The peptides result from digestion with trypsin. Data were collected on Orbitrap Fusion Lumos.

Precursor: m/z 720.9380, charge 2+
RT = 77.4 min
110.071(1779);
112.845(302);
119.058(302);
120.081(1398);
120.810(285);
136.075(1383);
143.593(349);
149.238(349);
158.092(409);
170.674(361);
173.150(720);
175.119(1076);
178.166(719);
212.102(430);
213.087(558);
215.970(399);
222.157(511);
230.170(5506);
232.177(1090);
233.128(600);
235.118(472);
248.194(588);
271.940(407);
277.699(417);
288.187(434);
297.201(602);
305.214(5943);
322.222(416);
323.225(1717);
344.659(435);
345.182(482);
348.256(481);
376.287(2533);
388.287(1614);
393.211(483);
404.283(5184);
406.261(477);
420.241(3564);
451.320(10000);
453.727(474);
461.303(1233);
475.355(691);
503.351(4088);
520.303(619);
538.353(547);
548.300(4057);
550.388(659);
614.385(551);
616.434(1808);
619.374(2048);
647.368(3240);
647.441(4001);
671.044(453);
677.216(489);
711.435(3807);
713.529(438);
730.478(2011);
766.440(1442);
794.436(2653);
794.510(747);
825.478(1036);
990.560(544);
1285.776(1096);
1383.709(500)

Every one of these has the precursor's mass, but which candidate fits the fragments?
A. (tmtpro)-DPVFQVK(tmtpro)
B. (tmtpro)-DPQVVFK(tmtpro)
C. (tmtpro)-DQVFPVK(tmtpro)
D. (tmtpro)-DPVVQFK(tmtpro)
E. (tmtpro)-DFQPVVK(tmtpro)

Candidate C. The matched b and y ions number 4 for A, 3 for B, 9 for C, 3 for D and 4 for E.

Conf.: 99%
Assigned peaks:
451.320 y(1) +K(tmtpro)
550.388 y(2) +V
647.441 y(3) +P
794.510 y(4) +F
420.241 b(1) +(tmtpro)-D
548.300 b(2) +Q
647.368 b(3) +V
794.436 b(4) +F
990.560 b(6) +PV
520.303 a(2)
619.374 a(3)
766.440 a(4)
120.081 Imm-F
305.214 intact tag